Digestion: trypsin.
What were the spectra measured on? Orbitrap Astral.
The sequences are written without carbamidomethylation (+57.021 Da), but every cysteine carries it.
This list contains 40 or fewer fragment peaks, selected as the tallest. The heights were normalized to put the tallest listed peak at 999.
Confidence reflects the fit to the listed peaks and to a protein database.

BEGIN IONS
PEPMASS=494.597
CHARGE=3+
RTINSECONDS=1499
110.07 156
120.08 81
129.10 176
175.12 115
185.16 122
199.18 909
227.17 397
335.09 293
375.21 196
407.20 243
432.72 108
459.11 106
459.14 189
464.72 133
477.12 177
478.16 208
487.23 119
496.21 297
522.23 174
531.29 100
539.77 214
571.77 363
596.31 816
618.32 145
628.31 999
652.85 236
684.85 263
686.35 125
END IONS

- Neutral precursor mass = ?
  The calculation (m/z − 1.00728) × 3 returns 1480.769 Da.

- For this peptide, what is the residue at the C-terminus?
  Arginine, R.

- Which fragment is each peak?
  y1 at 175.12 | y6^2 at 407.20 | y7^2 at 464.72 | y8^2 at 522.23 | y9^2 at 571.77 | y10^2 at 628.31 | y11^2 at 684.85 | b2 at 227.17 | y6-CH4SO^2 at 375.21 | y7-CH4SO^2 at 432.72 | y9-CH4SO^2 at 539.77 | y10-CH4SO^2 at 596.31 | y11-CH4SO^2 at 652.85 | a2 at 199.18 | immonium F at 120.08

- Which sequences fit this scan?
  1. ILIVDDFSTM[+15.9949]RR - 99%